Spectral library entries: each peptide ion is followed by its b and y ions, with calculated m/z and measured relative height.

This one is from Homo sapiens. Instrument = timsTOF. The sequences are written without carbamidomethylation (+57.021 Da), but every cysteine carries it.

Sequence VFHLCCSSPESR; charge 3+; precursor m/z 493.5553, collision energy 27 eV
262.151 134 y2
288.143 272 y5++
384.203 109 b3
391.194 350 y3
452.694 240 b7++
488.246 999 y4
496.210 338 b8++
497.287 312 b4
575.278 307 y5
609.258 205 b10++
616.761 292 y10++
657.318 133 b5
662.310 98 y6
690.295 169 y11++
817.348 60 b6
822.341 125 y7
904.380 162 b7
982.372 60 y8

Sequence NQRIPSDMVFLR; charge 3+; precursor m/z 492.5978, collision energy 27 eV
267.674 999 y4++
288.203 999 y2
435.271 720 y3
534.340 360 y4
539.292 571 y9++
609.347 679 b5
942.446 326 b8

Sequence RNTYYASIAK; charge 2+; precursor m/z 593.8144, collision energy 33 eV
218.150 568 y2
271.151 573 b2
331.234 316 y3
418.266 500 y4
489.303 701 y5
535.262 298 b4
698.326 586 b5
769.363 133 b6
815.430 445 y7
856.395 999 b7
916.477 137 y8
969.479 412 b8
1040.516 307 b9

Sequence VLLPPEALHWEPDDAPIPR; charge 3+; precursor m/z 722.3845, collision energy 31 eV
326.244 280 b3
440.730 508 y8++
553.346 394 y5
668.373 245 y6
783.400 403 y7
871.928 245 y15++
880.452 276 y8
920.455 999 y16++
976.997 320 y17++
1009.495 131 y9
1033.539 140 y18++

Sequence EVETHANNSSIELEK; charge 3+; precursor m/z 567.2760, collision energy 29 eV
276.155 659 y2
316.187 564 y5++
389.239 497 y3
460.240 598 y8++
518.282 526 y4
535.231 201 b10++
552.780 683 y10++
621.310 483 y11++
631.366 167 y5
656.294 679 b12++
667.305 344 b6
671.833 464 y12++
718.398 932 y6
736.355 999 y13++
781.348 220 b7
785.889 387 y14++
805.430 473 y7
895.390 277 b8
919.473 158 y8
1033.516 186 y9
1104.553 449 y10
1182.539 177 b11

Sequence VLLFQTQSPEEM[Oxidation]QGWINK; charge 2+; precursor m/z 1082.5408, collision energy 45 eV
261.156 842 y2
326.244 950 b3
560.319 323 y4
601.371 509 b5
745.399 999 y6
830.477 744 b7
917.509 470 b8
1247.573 696 y10
1272.647 294 b11
1334.604 588 y11
1462.663 401 y12

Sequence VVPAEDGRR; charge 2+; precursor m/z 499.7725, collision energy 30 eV
199.144 267 b2
296.197 346 b3
331.220 378 y2
367.234 212 b4
388.242 407 y3
496.277 261 b5
503.268 296 y4
632.311 226 y5
668.325 168 b7
703.348 151 y6
800.401 999 y7
824.426 288 b8
899.469 168 y8

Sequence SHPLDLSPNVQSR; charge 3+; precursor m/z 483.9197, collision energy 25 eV
225.098 334 b2
350.690 185 y6++
390.210 422 y3
424.219 519 b8++
435.235 220 b4
481.241 387 b9++
489.278 176 y4
508.262 304 y9++
550.262 506 b5
603.321 475 y5
613.330 233 y11++
638.320 202 b12++
663.346 929 b6
700.374 999 y6
750.378 444 b7
787.406 871 y7
961.474 357 b9

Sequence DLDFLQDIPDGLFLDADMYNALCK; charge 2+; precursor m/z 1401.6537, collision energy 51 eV
491.214 518 b4
491.265 999 y4
768.371 691 y6
1057.520 777 b9
1172.547 925 b10
1200.502 863 y10
1313.586 728 y11
1342.652 765 b12

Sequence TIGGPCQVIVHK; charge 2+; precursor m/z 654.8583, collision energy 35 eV
284.172 872 y2
329.182 567 b4
383.240 775 y3
496.324 559 y4
595.393 641 y5
723.451 403 y6
813.392 336 b8
883.482 745 y7
980.535 455 y8
1025.545 462 b10
1037.556 999 y9
1094.578 485 y10
1207.662 418 y11